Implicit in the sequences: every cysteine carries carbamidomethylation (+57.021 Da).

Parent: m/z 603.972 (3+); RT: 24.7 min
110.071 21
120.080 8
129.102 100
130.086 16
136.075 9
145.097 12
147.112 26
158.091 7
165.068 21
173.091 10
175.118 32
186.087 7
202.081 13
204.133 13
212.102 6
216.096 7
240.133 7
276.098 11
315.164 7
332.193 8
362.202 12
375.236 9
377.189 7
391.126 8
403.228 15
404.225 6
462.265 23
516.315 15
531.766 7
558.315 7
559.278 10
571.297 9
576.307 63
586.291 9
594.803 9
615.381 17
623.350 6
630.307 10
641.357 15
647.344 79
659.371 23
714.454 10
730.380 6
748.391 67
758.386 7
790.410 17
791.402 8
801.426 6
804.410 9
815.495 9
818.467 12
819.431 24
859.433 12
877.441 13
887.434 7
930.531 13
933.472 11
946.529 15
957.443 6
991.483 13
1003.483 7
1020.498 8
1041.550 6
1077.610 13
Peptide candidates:
- KLNTTTMSNATANSSIR (confidence 99%)
Mods: none
Chemical formula: C72H128N24O28S
Theoretical neutral mass: 1808.9051 Da
Matched intensity: 50%
Backbone bonds with an ion: 10 of 16
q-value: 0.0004
Measured neutral mass: 1808.894 Da
Annotation:
y1: 175.118
y3: 375.236
y4: 462.265
y5: 576.307
y6: 647.344
y7: 748.391
y8: 819.431
y9: 933.472
y10: 1020.498
b6: 659.371
b7: 790.410
b8: 877.441
b9: 991.483
b10++: 531.766
y1-NH3: 158.091
y5-NH3: 559.278
y7-H2O: 730.380
y10-NH3: 1003.483
b6-H2O: 641.357
b8-H2O: 859.433
int. AT-CO: 145.097
int. AT: 173.091
int. NA: 186.087
int. SN: 202.081
int. NT: 216.096

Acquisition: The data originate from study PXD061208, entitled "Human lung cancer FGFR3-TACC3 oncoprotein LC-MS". Sample: Homo sapiens. Proteolysis was carried out with trypsin. Instrument used: Orbitrap Exploris 480. Fragmentation used: HCD.